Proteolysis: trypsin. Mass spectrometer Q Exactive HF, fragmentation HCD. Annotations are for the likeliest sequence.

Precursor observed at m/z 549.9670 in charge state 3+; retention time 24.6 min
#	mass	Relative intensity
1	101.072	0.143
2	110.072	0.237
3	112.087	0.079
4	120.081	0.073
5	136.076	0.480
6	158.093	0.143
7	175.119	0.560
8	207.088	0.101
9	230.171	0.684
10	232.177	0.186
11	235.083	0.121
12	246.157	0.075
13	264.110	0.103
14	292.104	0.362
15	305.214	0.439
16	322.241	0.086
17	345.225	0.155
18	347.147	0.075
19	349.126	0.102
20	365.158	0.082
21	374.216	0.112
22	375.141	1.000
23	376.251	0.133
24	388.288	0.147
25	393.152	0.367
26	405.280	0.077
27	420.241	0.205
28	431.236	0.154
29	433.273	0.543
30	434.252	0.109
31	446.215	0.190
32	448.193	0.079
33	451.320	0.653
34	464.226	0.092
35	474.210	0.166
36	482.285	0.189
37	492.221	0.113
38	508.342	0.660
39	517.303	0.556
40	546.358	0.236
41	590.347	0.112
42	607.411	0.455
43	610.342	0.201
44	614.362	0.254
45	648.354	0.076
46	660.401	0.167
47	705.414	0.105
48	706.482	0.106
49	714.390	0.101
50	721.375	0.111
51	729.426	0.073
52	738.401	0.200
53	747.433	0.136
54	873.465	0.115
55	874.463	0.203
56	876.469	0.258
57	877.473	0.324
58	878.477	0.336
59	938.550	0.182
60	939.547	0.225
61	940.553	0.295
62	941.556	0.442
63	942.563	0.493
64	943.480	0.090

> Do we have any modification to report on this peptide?
Yes. To be listed: a TMTpro tag on the N-terminus.

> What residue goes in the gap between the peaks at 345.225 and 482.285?
The gap comes to 137.060. The residue that fits is histidine (H), residue mass 137.059.

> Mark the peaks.
- 101.072: immonium Q
- 110.072: immonium H
- 112.087: immonium R-NH3
- 136.076: immonium Y
- 158.093: y1-NH3
- 175.119: y1
- 305.214: intact tag
- 345.225: y3
- 405.280: a1
- 433.273: b1
- 482.285: y4
- 546.358: b2
- 610.342: y5
- 660.401: b3
- 721.375: y6-NH3
- 729.426: b4-H2O
- 738.401: y6
- 747.433: b4

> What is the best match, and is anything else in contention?
[TMTpro]-QLNSYQQHAVR (near certain, 99%)

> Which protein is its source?
Putative ion channel POLLUX-like 1 (At5g02940, Q8VZM7), residues 276 to 286; the same sequence is also encoded elsewhere (other genes: 3).

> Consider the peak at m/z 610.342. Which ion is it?
The peak at m/z 610.342 is assigned to y5, which represents the last 5 residues (QHAVR), charge 1+.

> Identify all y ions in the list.
y1, y3, y4, y5 and y6.